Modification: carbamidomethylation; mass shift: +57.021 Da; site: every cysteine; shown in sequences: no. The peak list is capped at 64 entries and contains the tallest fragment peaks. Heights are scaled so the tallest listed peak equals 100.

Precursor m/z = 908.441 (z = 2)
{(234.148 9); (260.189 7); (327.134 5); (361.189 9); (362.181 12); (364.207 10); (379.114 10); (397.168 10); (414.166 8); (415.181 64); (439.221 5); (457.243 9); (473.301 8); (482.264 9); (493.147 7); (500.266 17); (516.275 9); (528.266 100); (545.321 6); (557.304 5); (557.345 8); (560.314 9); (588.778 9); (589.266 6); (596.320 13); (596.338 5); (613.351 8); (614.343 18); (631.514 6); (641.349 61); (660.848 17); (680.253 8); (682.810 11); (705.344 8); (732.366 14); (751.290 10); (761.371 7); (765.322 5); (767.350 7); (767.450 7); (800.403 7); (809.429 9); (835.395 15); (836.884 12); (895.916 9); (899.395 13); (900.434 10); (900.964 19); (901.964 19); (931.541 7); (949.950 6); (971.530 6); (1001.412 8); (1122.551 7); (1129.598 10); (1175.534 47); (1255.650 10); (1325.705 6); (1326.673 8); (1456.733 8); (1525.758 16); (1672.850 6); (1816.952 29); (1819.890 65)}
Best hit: ADLDILPAGDMTEIGER, probability 0.90
Measured neutral mass: 1814.867 Da
What each peak is: 835.40 = y7, 1175.53 = y11, 415.18 = b4, 528.27 = b5, 641.35 = b6, 457.24 = y4-NH3, 397.17 = b4-H2O, 613.35 = a6

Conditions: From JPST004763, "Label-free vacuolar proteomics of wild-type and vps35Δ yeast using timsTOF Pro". Organism: Saccharomyces cerevisiae. Sample conditions: strain: BY4741; material: isolated vacuoles; genotype: vps35 deletion; time: stationary phase. Digestion: trypsin. MS instrument: timsTOF Pro.